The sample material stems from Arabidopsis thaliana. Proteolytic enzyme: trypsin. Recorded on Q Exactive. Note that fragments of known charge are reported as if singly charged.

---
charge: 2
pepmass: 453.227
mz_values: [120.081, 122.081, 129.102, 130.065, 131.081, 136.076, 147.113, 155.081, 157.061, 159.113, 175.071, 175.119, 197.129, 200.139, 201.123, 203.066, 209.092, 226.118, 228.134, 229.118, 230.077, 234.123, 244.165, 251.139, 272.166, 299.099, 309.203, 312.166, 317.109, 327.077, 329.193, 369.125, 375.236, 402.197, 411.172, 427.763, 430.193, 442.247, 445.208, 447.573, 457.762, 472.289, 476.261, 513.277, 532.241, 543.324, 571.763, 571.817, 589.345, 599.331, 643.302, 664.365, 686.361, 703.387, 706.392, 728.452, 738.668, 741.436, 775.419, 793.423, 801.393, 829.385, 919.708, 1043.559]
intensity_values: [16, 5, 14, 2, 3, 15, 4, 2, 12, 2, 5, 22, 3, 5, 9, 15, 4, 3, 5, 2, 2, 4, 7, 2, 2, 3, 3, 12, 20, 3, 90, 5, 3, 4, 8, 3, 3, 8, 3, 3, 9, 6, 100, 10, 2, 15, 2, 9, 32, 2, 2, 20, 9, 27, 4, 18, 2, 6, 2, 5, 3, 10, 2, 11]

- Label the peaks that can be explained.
  m/z 175.12: y1
m/z 329.19: y3
m/z 476.26: y4
m/z 589.35: y5
m/z 703.39: y6
m/z 203.07: b2
m/z 317.11: b3
m/z 430.19: b4
m/z 312.17: y3-NH3
m/z 686.36: y6-NH3
m/z 801.39: y7-NH3
m/z 299.10: b3-H2O
m/z 175.07: a2
m/z 402.20: a4
m/z 155.08: int PG
m/z 200.14: int NL-CO
m/z 228.13: int NL
m/z 230.08: int DN
m/z 120.08: imm(F)

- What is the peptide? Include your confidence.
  {"SDNLFPGR": "99%"}